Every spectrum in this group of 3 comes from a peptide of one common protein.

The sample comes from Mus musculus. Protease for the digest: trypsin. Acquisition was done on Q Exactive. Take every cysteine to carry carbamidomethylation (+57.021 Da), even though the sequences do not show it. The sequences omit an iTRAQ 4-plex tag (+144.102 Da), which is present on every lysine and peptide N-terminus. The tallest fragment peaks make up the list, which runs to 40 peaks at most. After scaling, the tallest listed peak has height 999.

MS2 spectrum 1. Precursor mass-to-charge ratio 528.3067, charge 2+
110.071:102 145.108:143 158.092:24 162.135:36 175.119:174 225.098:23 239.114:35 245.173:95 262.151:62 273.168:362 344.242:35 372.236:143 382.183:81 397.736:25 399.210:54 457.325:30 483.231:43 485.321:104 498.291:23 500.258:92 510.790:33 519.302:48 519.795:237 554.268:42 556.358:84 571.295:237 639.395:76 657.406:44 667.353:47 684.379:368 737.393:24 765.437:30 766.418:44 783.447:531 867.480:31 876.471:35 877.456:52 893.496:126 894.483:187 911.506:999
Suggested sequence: QVLATHSR
P(correct): 0.99
Fragment ions: imm H at 110.071 | intact tag at 145.108 | y1-NH3 at 158.092 | y1 at 175.119 | internal HS at 225.098 | internal TH at 239.114 | a1 at 245.173 | y2 at 262.151 | b1 at 273.168 | a2 at 344.242 | b2 at 372.236 | y3-NH3 at 382.183 | b6++ at 397.736 | y3 at 399.210 | a3 at 457.325 | y4-NH3 at 483.231 | b3 at 485.321 | y4 at 500.258 | precursor-H2O++ at 519.302 | precursor-NH3++ at 519.795 | y5-NH3 at 554.268 | b4 at 556.358 | y5 at 571.295 | b5-H2O at 639.395 | b5 at 657.406 | y6-NH3 at 667.353 | y6 at 684.379 | y7-H2O at 765.437 | y7-NH3 at 766.418 | y7 at 783.447

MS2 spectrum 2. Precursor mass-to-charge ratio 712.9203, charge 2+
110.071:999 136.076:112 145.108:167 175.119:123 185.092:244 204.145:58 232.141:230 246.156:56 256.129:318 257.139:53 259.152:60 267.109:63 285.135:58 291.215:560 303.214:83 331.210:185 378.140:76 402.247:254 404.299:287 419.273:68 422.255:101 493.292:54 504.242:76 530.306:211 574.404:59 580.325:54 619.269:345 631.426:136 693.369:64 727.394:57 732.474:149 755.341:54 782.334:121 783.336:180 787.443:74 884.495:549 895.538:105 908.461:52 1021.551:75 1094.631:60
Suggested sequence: SVAQYTGGIIK
P(correct): 0.99
Fragment ions: imm Y at 136.076 | intact tag at 145.108 | a1 at 204.145 | b1 at 232.141 | y1 at 291.215 | a2 at 303.214 | b2 at 331.210 | b3 at 402.247 | y2 at 404.299 | b4 at 530.306 | y4 at 574.404 | y5 at 631.426 | b5 at 693.369 | y6 at 732.474 | y7 at 895.538 | b8 at 908.461 | b9 at 1021.551 | y9 at 1094.631

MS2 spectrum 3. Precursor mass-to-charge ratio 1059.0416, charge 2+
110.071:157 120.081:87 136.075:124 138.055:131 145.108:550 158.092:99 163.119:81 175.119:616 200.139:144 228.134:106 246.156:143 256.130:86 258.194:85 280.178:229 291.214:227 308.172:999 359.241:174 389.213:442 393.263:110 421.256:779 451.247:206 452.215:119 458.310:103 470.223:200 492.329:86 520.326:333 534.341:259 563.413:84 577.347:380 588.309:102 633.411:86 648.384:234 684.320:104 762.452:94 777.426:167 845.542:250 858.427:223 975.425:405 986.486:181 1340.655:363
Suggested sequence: YLVGAEPAWGAPGTVDVDR
P(correct): 0.99
Fragment ions: imm Y at 136.075 | intact tag at 145.108 | y1-NH3 at 158.092 | y1 at 175.119 | internal VGA at 228.134 | internal PGT at 256.130 | a1 at 280.178 | b1 at 308.172 | y3 at 389.213 | a2 at 393.263 | b2 at 421.256 | internal PGTVD at 470.223 | a3 at 492.329 | b3 at 520.326 | b4 at 577.347 | b5 at 648.384 | b6 at 777.426 | y8 at 858.427 | y10 at 986.486 | y13 at 1340.655

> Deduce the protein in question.
Mitochondrial-processing peptidase subunit alpha (Pmpca, Q9DC61).

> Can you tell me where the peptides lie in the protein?
YLVGAEPAWGAPGTVDVDR (269-287), SVAQYTGGIIK (288-298), QVLATHSR (451-458).

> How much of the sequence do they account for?
Of 524 residues, they cover 38 (7%).